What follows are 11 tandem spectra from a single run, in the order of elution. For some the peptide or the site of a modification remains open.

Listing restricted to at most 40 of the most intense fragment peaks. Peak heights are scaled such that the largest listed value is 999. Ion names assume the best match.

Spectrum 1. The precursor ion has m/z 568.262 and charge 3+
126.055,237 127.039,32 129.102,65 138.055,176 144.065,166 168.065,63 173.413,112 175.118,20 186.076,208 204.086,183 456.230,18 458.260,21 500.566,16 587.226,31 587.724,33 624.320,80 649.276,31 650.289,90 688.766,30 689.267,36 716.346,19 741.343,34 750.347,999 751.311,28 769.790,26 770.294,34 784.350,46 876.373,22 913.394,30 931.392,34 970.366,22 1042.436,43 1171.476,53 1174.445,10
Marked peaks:
175.118	y1 +R
456.230	y4 +GSH
624.320	y6 +PA
784.350	y7 +C(cam)
913.394	y8 +E
1042.436	y9 +E
1171.476	y10 +E
650.289	y11²⁺ +K
458.260	b4
716.346	b6 +EE
876.373	b7 +C(cam)
138.055	HexNAc fragment
144.065	HexNAc fragment
168.065	HexNAc-2H2O
186.076	HexNAc-H2O
204.086	HexNAc
500.566	Y0³⁺
750.347	Y0²⁺
Sequence: SLKEEEC(cam)PAGSHR with O-linked sugar of composition HexNAc1 (+203.079 Da) (unlocalised)
Match confidence: 0.90

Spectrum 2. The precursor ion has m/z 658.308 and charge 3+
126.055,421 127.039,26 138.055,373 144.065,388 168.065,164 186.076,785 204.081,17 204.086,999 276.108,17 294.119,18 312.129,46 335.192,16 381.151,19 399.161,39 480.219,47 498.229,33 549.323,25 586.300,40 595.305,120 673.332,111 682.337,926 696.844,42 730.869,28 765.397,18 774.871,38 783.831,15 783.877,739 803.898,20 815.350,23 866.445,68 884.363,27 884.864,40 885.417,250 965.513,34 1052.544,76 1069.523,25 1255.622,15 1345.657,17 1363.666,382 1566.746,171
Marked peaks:
335.192	y3 +STK
549.323	y5 +LT
765.397	y7 +TD
866.445	y8 +T
965.513	y9 +V
1052.544	y10 +S
595.305	y11²⁺ +H
312.129	b3 +SSH
399.161	b4 +S
498.229	b5 +V
815.350	b8 +TTD
586.300	y11-H2O²⁺
294.119	b3-H2O
381.151	b4-H2O
480.219	b5-H2O
138.055	HexNAc fragment
144.065	HexNAc fragment
168.065	HexNAc-2H2O
186.076	HexNAc-H2O
204.086	HexNAc
682.337	Y0²⁺
783.877	Y1²⁺
1363.666	Y0
1566.746	Y1
Sequence: SSHSVTTDLTSTK with O-linked sugar of composition HexNAc3 (+609.238 Da); the site is not settled
Match confidence: 0.90

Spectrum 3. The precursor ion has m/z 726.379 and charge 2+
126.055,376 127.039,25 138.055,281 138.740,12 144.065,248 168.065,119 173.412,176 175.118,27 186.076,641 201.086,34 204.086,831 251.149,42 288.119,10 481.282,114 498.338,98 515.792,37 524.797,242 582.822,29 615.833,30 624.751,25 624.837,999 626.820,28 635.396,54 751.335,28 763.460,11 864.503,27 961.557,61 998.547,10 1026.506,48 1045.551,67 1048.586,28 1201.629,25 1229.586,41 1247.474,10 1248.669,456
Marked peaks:
175.118	y1 +R
498.338	y4 +PLL
635.396	y5 +H
763.460	y6 +Q
864.503	y7 +T
961.557	y8 +P
481.282	y8²⁺
1048.586	y9 +S
524.797	y9²⁺
201.086	b2 +AE
288.119	b3 +S
751.335	b7
515.792	y9-H2O²⁺
138.055	HexNAc fragment
144.065	HexNAc fragment
168.065	HexNAc-2H2O
186.076	HexNAc-H2O
204.086	HexNAc
624.837	Y0²⁺
1248.669	Y0
Sequence: AESPTQHPLLR and O-linked sugar of composition HexNAc1 (+203.079 Da), position not fixed by the fragments
Match confidence: 0.90

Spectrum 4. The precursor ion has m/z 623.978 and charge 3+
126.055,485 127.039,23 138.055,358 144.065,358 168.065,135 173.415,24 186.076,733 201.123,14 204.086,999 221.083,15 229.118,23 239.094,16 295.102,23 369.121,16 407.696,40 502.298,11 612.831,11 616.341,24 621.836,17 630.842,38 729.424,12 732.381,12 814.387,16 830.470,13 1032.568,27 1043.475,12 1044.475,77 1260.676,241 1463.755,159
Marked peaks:
502.298	y4
616.341	y5 +N
729.424	y6 +L
830.470	y7 +T
1032.568	y9 +TT
229.118	b2 +VE
201.123	a2
138.055	HexNAc fragment
144.065	HexNAc fragment
168.065	HexNAc-2H2O
186.076	HexNAc-H2O
204.086	HexNAc
630.842	Y0²⁺
732.381	Y1²⁺
1260.676	Y0
1463.755	Y1
Sequence: VETTTLNIQNK and O-linked sugar of composition HexNAc3 (+609.238 Da), position not fixed by the fragments
Match confidence: 0.90

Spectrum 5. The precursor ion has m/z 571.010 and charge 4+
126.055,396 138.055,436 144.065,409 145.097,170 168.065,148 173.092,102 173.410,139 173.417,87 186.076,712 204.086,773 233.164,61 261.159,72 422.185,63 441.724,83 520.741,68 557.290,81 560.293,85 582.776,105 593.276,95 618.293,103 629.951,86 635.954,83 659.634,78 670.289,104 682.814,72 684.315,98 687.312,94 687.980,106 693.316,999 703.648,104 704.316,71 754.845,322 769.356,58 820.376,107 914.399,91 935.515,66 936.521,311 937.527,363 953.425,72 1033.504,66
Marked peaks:
560.293	y4
1033.504	y8
582.776	y9²⁺ +M
618.293	y10²⁺ +A
682.814	y11²⁺ +E
820.376	y13²⁺ +FQ
953.425	y15²⁺ +EH
635.954	y15³⁺
659.634	y16³⁺ +A
173.092	b2 +TA
422.185	b7²⁺
914.399	b8 +A
145.097	a2
138.055	HexNAc fragment
144.065	HexNAc fragment
168.065	HexNAc-2H2O
186.076	HexNAc-H2O
204.086	HexNAc
693.316	Y0³⁺
Sequence: TAEHFQEAMEESKTHFR with O-linked sugar of composition HexNAc1 (+203.079 Da) (unlocalised)
Match confidence: 0.90

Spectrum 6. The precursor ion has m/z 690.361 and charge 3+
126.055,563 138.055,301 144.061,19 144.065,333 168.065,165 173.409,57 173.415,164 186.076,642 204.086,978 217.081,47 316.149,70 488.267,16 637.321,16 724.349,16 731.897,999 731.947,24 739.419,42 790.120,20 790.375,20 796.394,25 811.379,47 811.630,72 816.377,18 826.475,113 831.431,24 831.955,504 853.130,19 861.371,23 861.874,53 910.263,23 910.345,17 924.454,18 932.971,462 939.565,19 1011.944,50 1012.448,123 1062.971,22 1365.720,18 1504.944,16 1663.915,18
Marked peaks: none made
Sequence: no reliable match

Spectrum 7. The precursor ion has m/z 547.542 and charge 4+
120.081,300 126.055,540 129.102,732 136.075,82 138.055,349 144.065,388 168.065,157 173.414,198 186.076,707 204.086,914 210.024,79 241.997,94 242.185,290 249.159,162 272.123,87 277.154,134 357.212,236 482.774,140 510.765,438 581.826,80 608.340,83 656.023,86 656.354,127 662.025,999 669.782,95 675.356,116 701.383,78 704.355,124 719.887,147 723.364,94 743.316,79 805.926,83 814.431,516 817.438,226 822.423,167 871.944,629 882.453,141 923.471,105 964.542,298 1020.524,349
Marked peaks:
675.356	y5
822.423	y6 +F
923.471	y7 +T
1020.524	y8 +P
510.765	y8²⁺
701.383	y12²⁺
814.431	y14²⁺ +PE
871.944	y15²⁺ +D
242.185	b2 +LK
357.212	b3 +D
964.542	b9
482.774	b9²⁺
581.826	b11²⁺ +PT
138.055	HexNAc fragment
144.065	HexNAc fragment
168.065	HexNAc-2H2O
186.076	HexNAc-H2O
204.086	HexNAc
662.025	Y0³⁺
608.340	internal PEKGPV
120.081	immonium F
Sequence: LKDPEKGPVPT(O-HexNAc1)FQPFQR
Match confidence: 0.90
Modifications: O-linked sugar of composition HexNAc1 on T11

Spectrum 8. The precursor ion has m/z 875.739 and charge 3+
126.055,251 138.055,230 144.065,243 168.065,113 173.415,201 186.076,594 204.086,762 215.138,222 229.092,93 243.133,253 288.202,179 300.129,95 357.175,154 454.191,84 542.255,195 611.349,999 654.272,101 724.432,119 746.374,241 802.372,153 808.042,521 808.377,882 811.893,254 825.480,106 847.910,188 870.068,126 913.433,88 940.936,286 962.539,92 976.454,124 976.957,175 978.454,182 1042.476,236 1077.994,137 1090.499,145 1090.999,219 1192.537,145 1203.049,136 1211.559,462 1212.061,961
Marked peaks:
288.202	y2 +LR
611.349	y5 +PPE
724.432	y6 +I
825.480	y7 +T
962.539	y8 +H
746.374	y13²⁺
811.893	y14²⁺ +M
940.936	y16²⁺ +EE
976.454	y17²⁺ +A
1090.499	y19²⁺ +NN
243.133	b2 +LE
357.175	b3 +N
542.255	b5 +NA
454.191	b4-NH3
654.272	b6-NH3
215.138	a2
138.055	HexNAc fragment
144.065	HexNAc fragment
168.065	HexNAc-2H2O
186.076	HexNAc-H2O
204.086	HexNAc
808.042	Y0³⁺
1211.559	Y0²⁺
229.092	internal NN
300.129	internal NNA
808.377	Y0³⁺ M+1
976.957	y17²⁺ M+1
1090.999	y19²⁺ M+1
1212.061	Y0²⁺ M+1
Sequence: LENNAEEMGDEEVHT(O-HexNAc1)IPPELR
Match confidence: 0.90
Modifications: O-linked sugar of composition HexNAc1 on T15

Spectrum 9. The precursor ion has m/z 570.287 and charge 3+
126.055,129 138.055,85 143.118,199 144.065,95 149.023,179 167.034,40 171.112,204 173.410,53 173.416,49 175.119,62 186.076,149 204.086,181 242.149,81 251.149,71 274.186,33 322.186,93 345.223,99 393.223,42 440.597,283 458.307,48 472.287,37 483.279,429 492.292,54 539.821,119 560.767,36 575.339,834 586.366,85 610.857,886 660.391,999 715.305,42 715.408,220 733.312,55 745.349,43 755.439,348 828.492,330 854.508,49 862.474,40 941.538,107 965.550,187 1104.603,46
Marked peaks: none made
Sequence: unassigned

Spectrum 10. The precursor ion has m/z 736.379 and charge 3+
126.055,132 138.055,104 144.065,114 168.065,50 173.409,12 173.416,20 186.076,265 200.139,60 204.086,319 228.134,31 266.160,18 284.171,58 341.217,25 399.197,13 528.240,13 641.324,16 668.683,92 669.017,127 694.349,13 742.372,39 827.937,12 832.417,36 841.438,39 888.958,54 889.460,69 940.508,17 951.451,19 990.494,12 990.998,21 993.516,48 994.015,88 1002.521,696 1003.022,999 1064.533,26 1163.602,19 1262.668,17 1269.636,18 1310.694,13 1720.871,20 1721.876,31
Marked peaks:
284.171	y2 +HK
399.197	y3 +D
528.240	y4 +E
641.324	y5 +L
742.372	y6 +T
841.438	y7 +V
940.508	y8 +V
1310.694	y11 +EQL
832.417	y14²⁺ +SEH
888.958	y15²⁺ +L
228.134	b2 +NL
341.217	b3 +L
694.349	b6 +SEH
951.451	b8 +EQ
1064.533	b9 +L
1163.602	b10 +V
1262.668	b11 +V
1720.871	b15
266.160	y2-H2O
200.139	a2
138.055	HexNAc fragment
144.065	HexNAc fragment
168.065	HexNAc-2H2O
186.076	HexNAc-H2O
204.086	HexNAc
668.683	Y0³⁺
1002.521	Y0²⁺
669.017	Y0³⁺ M+1
889.460	y15²⁺ M+1
1003.022	Y0²⁺ M+1
1721.876	b15 M+1
Sequence: NLLSEHEQLVVTLEDHK plus O-linked sugar of composition HexNAc1 (+203.079 Da), site not determined
Match confidence: 0.90

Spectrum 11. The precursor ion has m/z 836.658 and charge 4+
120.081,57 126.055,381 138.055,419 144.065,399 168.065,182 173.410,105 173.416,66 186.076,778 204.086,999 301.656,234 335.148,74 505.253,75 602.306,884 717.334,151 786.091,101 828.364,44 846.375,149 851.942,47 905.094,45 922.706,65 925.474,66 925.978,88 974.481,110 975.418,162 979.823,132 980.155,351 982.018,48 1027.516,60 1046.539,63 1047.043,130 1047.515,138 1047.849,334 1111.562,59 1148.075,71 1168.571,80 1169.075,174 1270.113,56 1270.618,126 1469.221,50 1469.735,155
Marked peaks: none made
Sequence: unidentified

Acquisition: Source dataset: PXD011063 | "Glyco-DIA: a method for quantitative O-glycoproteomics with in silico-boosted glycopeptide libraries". Derived from Homo sapiens. Method development for quantitative O-glycoproteomics using data-independent acquisition with a spectral library of core1 O-glycopeptides built from cell lines and human serum. Conditions of this sample: material: cells; extract: tryptic digest, VVA lectin enrichment (Tn glycopeptides). The digesting enzyme was trypsin. Acquired on Orbitrap Fusion with HCD.